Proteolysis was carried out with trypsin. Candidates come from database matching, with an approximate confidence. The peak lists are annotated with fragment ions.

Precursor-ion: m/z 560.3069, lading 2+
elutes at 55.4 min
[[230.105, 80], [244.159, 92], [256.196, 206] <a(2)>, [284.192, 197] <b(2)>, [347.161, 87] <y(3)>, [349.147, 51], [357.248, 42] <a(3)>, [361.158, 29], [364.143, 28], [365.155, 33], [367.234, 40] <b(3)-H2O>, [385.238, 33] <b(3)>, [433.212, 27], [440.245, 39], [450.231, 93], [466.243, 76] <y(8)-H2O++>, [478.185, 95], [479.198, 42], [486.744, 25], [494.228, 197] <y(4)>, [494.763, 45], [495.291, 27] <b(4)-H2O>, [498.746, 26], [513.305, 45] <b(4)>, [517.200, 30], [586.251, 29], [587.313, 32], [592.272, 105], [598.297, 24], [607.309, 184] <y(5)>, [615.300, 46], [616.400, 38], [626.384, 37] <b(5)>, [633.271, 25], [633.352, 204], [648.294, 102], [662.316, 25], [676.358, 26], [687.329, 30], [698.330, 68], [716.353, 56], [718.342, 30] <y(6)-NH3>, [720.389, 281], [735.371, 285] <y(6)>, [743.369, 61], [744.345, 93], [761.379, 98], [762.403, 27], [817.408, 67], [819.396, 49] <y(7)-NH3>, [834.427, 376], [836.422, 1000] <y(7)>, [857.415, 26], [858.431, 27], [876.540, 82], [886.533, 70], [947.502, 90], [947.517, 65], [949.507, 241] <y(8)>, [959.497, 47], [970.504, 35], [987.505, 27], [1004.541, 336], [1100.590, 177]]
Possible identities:
#1 [Carbamidomethyl]-LITQLFGDR [80%]
#2 none of these [20%]